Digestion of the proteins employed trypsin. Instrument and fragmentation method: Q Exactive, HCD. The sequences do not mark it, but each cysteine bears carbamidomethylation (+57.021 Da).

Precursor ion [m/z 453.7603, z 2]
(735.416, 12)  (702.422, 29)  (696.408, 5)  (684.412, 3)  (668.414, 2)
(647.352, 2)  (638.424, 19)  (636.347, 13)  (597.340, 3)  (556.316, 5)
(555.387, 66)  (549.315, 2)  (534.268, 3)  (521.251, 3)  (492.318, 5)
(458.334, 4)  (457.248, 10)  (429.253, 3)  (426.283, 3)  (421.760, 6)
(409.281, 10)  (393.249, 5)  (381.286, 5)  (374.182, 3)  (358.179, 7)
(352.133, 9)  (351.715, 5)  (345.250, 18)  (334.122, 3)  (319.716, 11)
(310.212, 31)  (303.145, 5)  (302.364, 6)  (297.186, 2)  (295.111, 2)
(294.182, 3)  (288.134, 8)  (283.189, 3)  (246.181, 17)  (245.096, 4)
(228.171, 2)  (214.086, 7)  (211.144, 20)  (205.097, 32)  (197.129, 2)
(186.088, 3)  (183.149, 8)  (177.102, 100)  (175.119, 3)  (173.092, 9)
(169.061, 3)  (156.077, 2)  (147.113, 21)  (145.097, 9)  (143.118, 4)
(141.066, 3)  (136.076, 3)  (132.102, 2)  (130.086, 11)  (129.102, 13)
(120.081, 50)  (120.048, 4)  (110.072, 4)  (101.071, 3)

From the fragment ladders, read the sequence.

Since the precursor at m/z 453.7603 has charge 2+, its neutral mass is 905.506 Da.

y fragments, read from the C-terminus, starting with one water and one proton (19.018):
y1 147.113: +128.095 = K
y2 246.181: +99.068 = V
y3 345.250: +99.069 = V
y4 458.334: +113.084 = L/I
y5 555.387: +97.053 = P
y6 702.422: +147.035 = M(+15.99)
Beyond the last y ion, up to the whole peptide (MH+): 204.09 = a gap, perhaps F + G

The b-ion series, read from the N-terminus, with a start of 1.007 (one proton):
b2 205.097: +204.090 = a gap, perhaps F + G
b3 352.133: +147.036 = M(+15.99)

Partial sequence: {204.090}M(+15.99)PLVVK. Read L as L or I.

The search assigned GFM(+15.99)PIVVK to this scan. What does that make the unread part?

The gap of 204.090 is GF, calculated 204.090.
The whole peptide comes to 905.504 Da, against 905.506 measured.

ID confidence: 0.99
Assigned peaks: {"147.113": "y1", "246.181": "y2", "345.250": "y3", "458.334": "y4", "555.387": "y5", "702.422": "y6", "351.715": "y6^2", "205.097": "b2", "352.133": "b3", "129.102": "y1-H2O", "130.086": "y1-NH3", "228.171": "y2-H2O", "638.424": "y6-CH4SO", "319.716": "y6-CH4SO^2", "288.134": "b3-CH4SO", "334.122": "b3-H2O", "597.340": "b6-CH4SO", "696.408": "b7-CH4SO", "177.102": "a2", "421.760": "p-CH4SO^2", "183.149": "internal-PI-CO", "211.144": "internal-PI", "245.096": "internal-M(+15.99)P", "295.111": "internal-FM(+15.99)", "310.212": "internal-PIV", "358.179": "internal-M(+15.99)PI", "409.281": "internal-PIVV", "457.248": "internal-M(+15.99)PIV", "120.081": "Imm-F"}